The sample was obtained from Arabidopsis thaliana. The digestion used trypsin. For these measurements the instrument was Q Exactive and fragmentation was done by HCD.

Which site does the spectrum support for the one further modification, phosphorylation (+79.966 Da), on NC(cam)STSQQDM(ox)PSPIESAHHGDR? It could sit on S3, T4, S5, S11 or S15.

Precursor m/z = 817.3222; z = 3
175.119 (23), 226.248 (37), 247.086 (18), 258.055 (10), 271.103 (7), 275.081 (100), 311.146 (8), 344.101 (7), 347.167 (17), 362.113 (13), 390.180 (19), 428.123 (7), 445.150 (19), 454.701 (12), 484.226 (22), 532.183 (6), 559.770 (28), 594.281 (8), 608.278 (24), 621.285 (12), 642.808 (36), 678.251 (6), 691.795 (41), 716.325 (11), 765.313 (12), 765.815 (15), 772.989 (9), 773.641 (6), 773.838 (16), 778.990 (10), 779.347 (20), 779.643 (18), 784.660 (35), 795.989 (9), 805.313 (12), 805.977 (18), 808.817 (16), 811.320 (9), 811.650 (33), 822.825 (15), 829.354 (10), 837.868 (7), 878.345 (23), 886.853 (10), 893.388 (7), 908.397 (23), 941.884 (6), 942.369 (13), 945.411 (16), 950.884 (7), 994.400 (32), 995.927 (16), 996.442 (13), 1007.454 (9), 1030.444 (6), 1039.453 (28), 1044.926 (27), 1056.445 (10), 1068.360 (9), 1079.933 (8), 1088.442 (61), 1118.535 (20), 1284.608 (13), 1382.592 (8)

y10 2+ at 559.770, y7 at 779.347 and y8 at 908.397 will fit S11 but will not fit S15. With the modification on S11 there is a fit to y12 2+ at 691.795, y13 2+ at 765.313 and y14 2+ at 822.825; with it on S5 there is not. Evidence: y12 2+ at 691.795, y14 2+ at 822.825 and y17 2+ at 994.400. Fits S11. Does not fit T4. The answer is S11, corresponding to NC(cam)STSQQDM(ox)PS(ph)PIESAHHGDR.

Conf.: high, 99%
Matched peaks: 175.119 (y1 +R), 347.167 (y3 +GD), 484.226 (y4 +H), 621.285 (y5 +H), 311.146 (y5 2+), 779.347 (y7 +SA), 390.180 (y7 2+), 908.397 (y8 +E), 454.701 (y8 2+), 1118.535 (y10 +PI), 559.770 (y10 2+), 1382.592 (y12 +PS(ph)), 691.795 (y12 2+), 765.313 (y13 2+ +M(ox)), 822.825 (y14 2+ +D), 886.853 (y15 2+ +Q), 950.884 (y16 2+ +Q), 994.400 (y17 2+ +S), 1044.926 (y18 2+ +T), 1088.442 (y19 2+ +S), 275.081 (b2 +NC(cam)), 362.113 (b3 +S), 678.251 (b6 +TSQ), 594.281 (y11-H3PO4 2+), 1284.608 (y12-H3PO4), 642.808 (y12-H3PO4 2+), 716.325 (y13-H3PO4 2+), 773.838 (y14-H3PO4 2+), 837.868 (y15-H3PO4 2+), 878.345 (y15-NH3 2+), 941.884 (y16-H2O 2+), 942.369 (y16-NH3 2+), 945.411 (y17-H3PO4 2+), 995.927 (y18-H3PO4 2+), 1039.453 (y19-H3PO4 2+), 1056.445 (y19-CH4SO 2+), 1079.933 (y19-NH3 2+), 258.055 (b2-NH3), 344.101 (b3-H2O), 445.150 (b4-H2O), 532.183 (b5-H2O), 247.086 (a2), 784.660 (p-H3PO4 3+), 795.989 (p-CH4SO 3+), 811.320 (p-H2O 3+), 811.650 (p-NH3 3+), 765.815 (y13 2+ 13C)